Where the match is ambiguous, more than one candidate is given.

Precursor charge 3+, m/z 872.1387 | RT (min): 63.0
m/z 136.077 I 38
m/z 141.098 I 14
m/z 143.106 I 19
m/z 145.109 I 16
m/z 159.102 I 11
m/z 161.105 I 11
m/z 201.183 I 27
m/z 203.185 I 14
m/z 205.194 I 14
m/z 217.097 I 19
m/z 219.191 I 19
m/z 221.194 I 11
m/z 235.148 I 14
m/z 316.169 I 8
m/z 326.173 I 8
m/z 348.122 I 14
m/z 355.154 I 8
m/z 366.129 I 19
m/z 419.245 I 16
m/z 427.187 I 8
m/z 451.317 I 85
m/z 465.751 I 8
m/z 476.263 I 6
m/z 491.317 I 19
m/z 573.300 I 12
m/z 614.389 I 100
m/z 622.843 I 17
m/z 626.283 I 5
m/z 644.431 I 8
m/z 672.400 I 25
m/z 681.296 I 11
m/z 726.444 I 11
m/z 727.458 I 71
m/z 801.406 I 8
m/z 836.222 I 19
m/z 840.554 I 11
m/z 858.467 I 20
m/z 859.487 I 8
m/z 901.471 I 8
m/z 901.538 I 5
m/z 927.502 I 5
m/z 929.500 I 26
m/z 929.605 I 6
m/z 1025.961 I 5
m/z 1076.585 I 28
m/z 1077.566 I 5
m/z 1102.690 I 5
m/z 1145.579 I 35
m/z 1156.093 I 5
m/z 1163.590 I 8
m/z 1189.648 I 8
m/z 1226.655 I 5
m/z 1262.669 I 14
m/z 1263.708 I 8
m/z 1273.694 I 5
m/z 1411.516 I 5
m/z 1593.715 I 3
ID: [iTRAQ8plex]-NGPVEGAFSVYSDFLLYK[iTRAQ8plex]
Confidence: very high
Explained intensity: 53% | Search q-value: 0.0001 | Species: Homo sapiens
Fragment assignments: y1 = 451.317; y2 = 614.389; y3 = 727.458; y4 = 840.554; b4 = 672.400; b6 = 858.467; b7 = 929.500; b8 = 1076.585; b9 = 1163.590; b10 = 1262.669; b9-18 = 1145.579; internal-PVE = 326.173; internal-YSD-18 = 348.122; internal-YSD = 366.129; imm(Y) = 136.077

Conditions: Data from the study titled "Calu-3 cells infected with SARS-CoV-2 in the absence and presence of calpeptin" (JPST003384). Sample organism: Homo sapiens. Experimental condition: strain: Calu-3; material: cells. The proteins were cleaved with trypsin. The instrument used was TripleTOF 5600.